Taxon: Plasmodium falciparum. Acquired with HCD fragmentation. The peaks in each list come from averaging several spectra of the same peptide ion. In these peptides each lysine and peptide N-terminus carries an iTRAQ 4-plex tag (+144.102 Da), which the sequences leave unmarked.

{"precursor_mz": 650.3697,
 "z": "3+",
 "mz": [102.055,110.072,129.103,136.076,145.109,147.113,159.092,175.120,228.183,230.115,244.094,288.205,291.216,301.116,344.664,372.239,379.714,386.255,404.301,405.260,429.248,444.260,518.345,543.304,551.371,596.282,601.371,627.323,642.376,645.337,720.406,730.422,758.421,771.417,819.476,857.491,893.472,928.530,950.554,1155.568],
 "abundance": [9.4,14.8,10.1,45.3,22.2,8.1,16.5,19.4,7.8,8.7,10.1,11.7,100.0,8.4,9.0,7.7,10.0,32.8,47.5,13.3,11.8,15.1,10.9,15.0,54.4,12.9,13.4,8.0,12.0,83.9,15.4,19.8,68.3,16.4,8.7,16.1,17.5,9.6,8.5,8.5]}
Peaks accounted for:
mz,ion
102.055,E immonium
145.109,whole tag
244.094,internal NE
291.216,y_1
301.116,internal GNE
404.301,y_2
444.260,b_3
551.371,y_3
627.323,b_5-H2O
645.337,b_5
730.422,a_6
758.421,b_6
857.491,b_7
928.530,b_8
950.554,y_7
Best candidate: EGISNIVAAGNEVFLK [confident, 99%]
Theoretical neutral mass: 1948.0873 Da; Stretches of unproven order: E1-I3, S4-N5, G10-V13